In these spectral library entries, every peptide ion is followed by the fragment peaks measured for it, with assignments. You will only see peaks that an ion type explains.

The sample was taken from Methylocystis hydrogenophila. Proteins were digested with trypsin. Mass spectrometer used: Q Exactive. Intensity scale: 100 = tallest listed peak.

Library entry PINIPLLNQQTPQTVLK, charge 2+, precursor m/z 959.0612
moz=147.113; i=3; assignment=y1
moz=183.149; i=18; assignment=a2
moz=200.140; i=9; assignment=int IN-CO
moz=211.144; i=19; assignment=b2
moz=228.134; i=5; assignment=int IN
moz=260.197; i=5; assignment=y2
moz=324.229; i=3; assignment=int IPL
moz=325.187; i=100; assignment=b3
moz=410.276; i=30; assignment=a4
moz=421.244; i=4; assignment=b4-NH3
moz=438.271; i=31; assignment=b4
moz=507.330; i=3; assignment=a5
moz=535.325; i=3; assignment=b5
moz=648.410; i=4; assignment=b6
moz=685.425; i=22; assignment=y6
moz=740.431; i=13; assignment=y13++
moz=761.496; i=5; assignment=b7
moz=786.471; i=8; assignment=y7
moz=796.973; i=2; assignment=y14++
moz=914.535; i=5; assignment=y8
moz=1042.588; i=4; assignment=y9
moz=1156.633; i=15; assignment=y10
moz=1232.699; i=4; assignment=b11
moz=1269.721; i=9; assignment=y11
moz=1382.803; i=4; assignment=y12
moz=1461.838; i=3; assignment=y13-H2O
moz=1462.832; i=7; assignment=y13-NH3
moz=1479.854; i=81; assignment=y13
moz=1706.975; i=4; assignment=y15
Confidence: high

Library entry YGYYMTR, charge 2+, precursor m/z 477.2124
moz=136.076; i=100; assignment=imm Y
moz=175.119; i=7; assignment=y1
moz=193.097; i=7; assignment=a2
moz=221.092; i=9; assignment=b2
moz=384.154; i=3; assignment=b3
moz=407.207; i=9; assignment=y3
moz=570.270; i=19; assignment=y4
moz=733.333; i=11; assignment=y5
moz=790.355; i=25; assignment=y6
Confidence: high

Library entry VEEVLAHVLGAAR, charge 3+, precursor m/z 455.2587
moz=102.055; i=11; assignment=imm E
moz=110.072; i=24; assignment=imm H
moz=175.119; i=11; assignment=y1
moz=201.123; i=100; assignment=a2
moz=229.118; i=50; assignment=b2
moz=259.092; i=7; assignment=int EE
moz=322.189; i=8; assignment=int LAH
moz=358.162; i=8; assignment=b3
moz=362.217; i=17; assignment=y7++
moz=374.214; i=11; assignment=y4
moz=397.735; i=12; assignment=y8++
moz=487.299; i=22; assignment=y5
moz=503.811; i=11; assignment=y10++
moz=559.328; i=9; assignment=y11-H2O++
moz=568.333; i=18; assignment=y11++
moz=586.368; i=24; assignment=y6
moz=623.851; i=10; assignment=y12-H2O++
moz=632.853; i=17; assignment=y12++
moz=723.426; i=23; assignment=y7
moz=794.464; i=18; assignment=y8
moz=907.546; i=9; assignment=y9
Confidence: high

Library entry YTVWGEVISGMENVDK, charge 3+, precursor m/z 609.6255
moz=129.102; i=6; assignment=y1-H2O
moz=136.076; i=19; assignment=imm Y
moz=147.113; i=7; assignment=y1
moz=159.092; i=14; assignment=imm W
moz=173.129; i=7; assignment=int TV-CO
moz=201.123; i=9; assignment=int TV
moz=237.124; i=10; assignment=a2
moz=247.108; i=13; assignment=b2-H2O
moz=262.140; i=16; assignment=y2
moz=265.118; i=9; assignment=b2
moz=346.176; i=13; assignment=b3-H2O
moz=361.208; i=7; assignment=y3
moz=368.170; i=6; assignment=y6++
moz=373.150; i=15; assignment=int WGE
moz=444.224; i=6; assignment=int TVWG
moz=472.220; i=15; assignment=int VWGE
moz=475.253; i=14; assignment=y4
moz=550.261; i=6; assignment=b4
moz=586.286; i=5; assignment=y5-H2O
moz=604.294; i=22; assignment=y5
moz=607.288; i=5; assignment=b5
moz=718.319; i=18; assignment=b6-H2O
moz=735.334; i=19; assignment=y6
moz=736.332; i=21; assignment=b6
moz=792.354; i=47; assignment=y7
moz=817.389; i=13; assignment=b7-H2O
moz=835.397; i=13; assignment=b7
moz=879.387; i=100; assignment=y8
moz=992.471; i=14; assignment=y9
Confidence: high